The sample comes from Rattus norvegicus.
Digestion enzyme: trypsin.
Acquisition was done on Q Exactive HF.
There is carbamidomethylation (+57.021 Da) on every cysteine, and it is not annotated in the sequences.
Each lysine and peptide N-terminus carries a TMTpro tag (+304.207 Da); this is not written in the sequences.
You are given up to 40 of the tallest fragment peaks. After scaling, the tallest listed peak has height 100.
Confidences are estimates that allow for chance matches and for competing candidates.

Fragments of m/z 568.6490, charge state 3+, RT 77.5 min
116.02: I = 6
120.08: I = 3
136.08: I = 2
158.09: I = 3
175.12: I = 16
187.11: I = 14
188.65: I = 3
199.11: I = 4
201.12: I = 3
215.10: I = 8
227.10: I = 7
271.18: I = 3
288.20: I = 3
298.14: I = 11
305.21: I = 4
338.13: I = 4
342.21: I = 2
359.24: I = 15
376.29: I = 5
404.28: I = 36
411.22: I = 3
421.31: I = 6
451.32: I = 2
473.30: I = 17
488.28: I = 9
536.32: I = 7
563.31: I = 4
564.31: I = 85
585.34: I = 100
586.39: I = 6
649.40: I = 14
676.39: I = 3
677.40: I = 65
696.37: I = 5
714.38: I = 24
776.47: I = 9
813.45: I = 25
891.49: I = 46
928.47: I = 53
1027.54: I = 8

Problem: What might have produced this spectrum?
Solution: VCLVDVEPEALR
Estimated confidence: 99%
Lower-ranked matches: none close

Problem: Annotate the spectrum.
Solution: y5+ (585.34), b2+ (564.31), b3+ (677.40), y8+ (928.47), b5+ (891.49), b1+ (404.28), y7+ (813.45), y6+ (714.38), y1+ (175.12), y3+ (359.24), VD-CO internal (187.11), a3+ (649.40), PEA internal (298.14), y4+ (488.28), b4+ (776.47), y9+ (1027.54), VD internal (215.10), a2+ (536.32), EP internal (227.10), y6-H2O+ (696.37), a1+ (376.29), tag ion (305.21), EP-CO internal (199.11), PEAL internal (411.22), y2-NH3+ (271.18), y1-NH3+ (158.09), y2+ (288.20), y3-NH3+ (342.21)

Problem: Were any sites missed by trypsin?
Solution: Zero.